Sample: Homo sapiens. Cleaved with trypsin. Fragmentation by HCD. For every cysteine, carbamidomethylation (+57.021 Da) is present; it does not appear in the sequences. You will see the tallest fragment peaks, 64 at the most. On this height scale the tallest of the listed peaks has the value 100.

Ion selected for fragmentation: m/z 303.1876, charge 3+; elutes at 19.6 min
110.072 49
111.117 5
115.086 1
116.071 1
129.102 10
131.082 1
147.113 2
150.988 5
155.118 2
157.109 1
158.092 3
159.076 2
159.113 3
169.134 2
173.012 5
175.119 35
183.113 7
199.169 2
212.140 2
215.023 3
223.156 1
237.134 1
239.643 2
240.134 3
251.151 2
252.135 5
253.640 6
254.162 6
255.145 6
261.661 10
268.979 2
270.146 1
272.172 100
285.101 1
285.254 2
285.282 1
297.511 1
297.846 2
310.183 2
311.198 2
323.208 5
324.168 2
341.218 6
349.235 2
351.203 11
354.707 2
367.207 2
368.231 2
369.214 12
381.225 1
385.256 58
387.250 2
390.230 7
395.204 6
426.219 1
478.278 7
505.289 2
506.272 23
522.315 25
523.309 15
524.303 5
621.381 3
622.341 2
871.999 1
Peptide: KASVHLPR
Chance of being right: 99%
Other contenders: nothing close
Calculated mass: 906.5399 Da; Share of listed intensity explained: 76%; Source protein: Chromodomain-helicase-DNA-binding protein 1-like (CHD1L, Q86WJ1); Position in protein: 835-842; Species: Homo sapiens; Neutral mass: 906.541 Da; Residues the ladder does not order: none
Fragment annotation: y_2 272.172, y_3 385.256, immonium H 110.072, y_1 175.119, y_4 522.315, b_5-NH3 506.272, b_4-NH3 369.214, y_4^2 261.661, b_2-NH3 183.113, y_7^2 390.230, y_2-NH3 255.145, y_2-H2O 254.162, internal ASVH 395.204, b_5-NH3^2 253.640, y_1-NH3 158.092, y_5 621.381, internal AS 159.076, internal HL 251.151, b_4-H2O 368.231, b_5-H2O 505.289, y_5^2 311.198, y_6^2 354.707, b_6-NH3^2 310.183, internal SVH 324.168, b_3-NH3 270.146, internal VH 237.134, y_1-H2O 157.109, precursor-NH3^3 297.511, internal HL-CO 223.156, internal AS-CO 131.082, y_7-H2O^2 381.225